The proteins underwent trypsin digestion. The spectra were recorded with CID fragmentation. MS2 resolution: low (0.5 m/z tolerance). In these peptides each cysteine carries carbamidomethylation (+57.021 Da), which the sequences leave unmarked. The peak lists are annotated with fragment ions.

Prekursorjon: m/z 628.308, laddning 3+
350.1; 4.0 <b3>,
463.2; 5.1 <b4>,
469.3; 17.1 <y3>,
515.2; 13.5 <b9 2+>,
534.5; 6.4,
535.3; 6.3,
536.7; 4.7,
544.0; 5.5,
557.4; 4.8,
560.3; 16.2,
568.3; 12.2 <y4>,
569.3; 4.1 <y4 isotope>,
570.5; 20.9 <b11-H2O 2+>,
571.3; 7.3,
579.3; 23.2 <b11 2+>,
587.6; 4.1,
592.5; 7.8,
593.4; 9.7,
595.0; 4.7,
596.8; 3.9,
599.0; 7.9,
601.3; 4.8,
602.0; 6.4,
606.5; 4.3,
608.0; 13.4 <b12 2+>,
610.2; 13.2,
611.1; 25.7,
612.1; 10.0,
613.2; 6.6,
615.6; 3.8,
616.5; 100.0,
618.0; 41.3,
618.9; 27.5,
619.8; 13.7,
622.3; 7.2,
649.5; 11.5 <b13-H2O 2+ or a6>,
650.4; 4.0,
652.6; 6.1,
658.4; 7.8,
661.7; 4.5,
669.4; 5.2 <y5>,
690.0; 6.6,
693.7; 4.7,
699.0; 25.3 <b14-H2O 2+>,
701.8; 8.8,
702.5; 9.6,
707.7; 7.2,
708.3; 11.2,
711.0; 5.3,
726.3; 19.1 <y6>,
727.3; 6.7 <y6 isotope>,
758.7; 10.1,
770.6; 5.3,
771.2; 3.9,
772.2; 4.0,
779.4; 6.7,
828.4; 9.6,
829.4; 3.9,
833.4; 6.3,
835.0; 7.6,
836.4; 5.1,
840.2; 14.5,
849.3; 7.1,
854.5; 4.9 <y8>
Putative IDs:
1. GEYIVDHNTGAGTVFFR (99%)
Chemical formula: C85H123N23O26 | Matched intensity: 27% | Bond coverage: 7 of 16 | Measured neutral mass: 1881.902 Da